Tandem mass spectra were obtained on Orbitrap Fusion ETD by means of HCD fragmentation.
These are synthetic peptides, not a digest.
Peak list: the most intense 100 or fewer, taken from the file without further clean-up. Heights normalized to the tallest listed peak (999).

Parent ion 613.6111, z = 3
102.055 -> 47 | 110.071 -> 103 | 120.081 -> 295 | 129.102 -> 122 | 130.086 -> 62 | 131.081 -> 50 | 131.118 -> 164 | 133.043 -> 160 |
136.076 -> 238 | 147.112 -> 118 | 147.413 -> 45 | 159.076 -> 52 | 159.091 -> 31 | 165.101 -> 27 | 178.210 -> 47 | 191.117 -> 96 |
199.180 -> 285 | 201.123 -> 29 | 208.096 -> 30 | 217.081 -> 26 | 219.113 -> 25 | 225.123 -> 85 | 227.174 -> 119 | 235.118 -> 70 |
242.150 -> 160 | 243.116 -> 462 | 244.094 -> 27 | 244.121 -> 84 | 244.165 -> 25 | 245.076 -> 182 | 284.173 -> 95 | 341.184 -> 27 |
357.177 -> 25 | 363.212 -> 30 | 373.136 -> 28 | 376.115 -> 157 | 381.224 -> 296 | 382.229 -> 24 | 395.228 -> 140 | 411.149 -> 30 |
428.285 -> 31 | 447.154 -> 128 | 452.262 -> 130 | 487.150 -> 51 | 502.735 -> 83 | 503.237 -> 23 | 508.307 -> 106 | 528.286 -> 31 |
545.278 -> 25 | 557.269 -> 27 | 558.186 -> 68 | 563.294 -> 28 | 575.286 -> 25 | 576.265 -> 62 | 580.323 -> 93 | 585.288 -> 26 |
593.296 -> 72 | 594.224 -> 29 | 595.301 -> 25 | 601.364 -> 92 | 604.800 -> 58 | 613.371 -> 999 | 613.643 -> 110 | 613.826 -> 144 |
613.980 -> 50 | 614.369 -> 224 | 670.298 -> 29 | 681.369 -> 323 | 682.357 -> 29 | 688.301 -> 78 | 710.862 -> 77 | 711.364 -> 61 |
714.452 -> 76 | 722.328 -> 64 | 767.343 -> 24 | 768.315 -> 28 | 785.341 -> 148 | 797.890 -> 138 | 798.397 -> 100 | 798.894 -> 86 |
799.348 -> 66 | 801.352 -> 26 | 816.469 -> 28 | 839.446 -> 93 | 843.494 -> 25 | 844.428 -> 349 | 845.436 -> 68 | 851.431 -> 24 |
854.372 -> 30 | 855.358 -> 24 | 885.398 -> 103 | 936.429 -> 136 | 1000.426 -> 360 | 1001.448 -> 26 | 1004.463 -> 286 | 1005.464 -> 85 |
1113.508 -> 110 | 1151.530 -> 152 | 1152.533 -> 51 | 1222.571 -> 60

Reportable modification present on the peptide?
Modified: yes (carbamidomethylation on C8).

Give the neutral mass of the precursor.
The expression (m/z − 1.00728) × 3 evaluates to 1837.811 Da.

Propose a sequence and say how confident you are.
LQDEMAFC(cam)YTQAPHK
How sure: secure, 99%

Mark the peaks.
147.112 [y1], 284.173 [y2], 381.224 [y3], 191.117 [y3²⁺], 452.262 [y4], 580.323 [y5], 681.369 [y6], 341.184 [y6²⁺], 844.428 [y7], 1004.463 [y8], 502.735 [y8²⁺], 1151.530 [y9], 576.265 [y9²⁺], 1222.571 [y10], 799.348 [y13²⁺], 242.150 [b2], 357.177 [b3], 688.301 [b6], 129.102 [y1-H2O], 130.086 [y1-NH3], 363.212 [y3-H2O], 563.294 [y5-NH3], 854.372 [y14-H2O²⁺], 225.123 [b2-NH3], 217.081 [int. DE-CO], 219.113 [int. AF], 235.118 [int. PH], 244.094 [int. QD], 245.076 [int. DE], 373.136 [int. QDE], 376.115 [int. DEM], 447.154 [int. DEMA], 102.055 [Imm-E], 110.071 [Imm-H], 120.081 [Imm-F], 133.043 [Imm-C(cam)], 136.076 [Imm-Y], 382.229 [y3 isotope], 503.237 [y8²⁺ isotope], 845.436 [y7 isotope], 1005.464 [y8 isotope], 1152.533 [y9 isotope]

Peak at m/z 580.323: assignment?
The ion at m/z 580.323 is y5, corresponding to the last 5 residues (QAPHK), charge 1+.

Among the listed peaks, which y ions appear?
y1, y2, y3, y4, y5, y6, y7, y8, y9, y10 and y13.

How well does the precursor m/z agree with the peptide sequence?
Against the calculated m/z of 613.6115, the error is -0.7 ppm.

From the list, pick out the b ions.
b2, b3 and b6.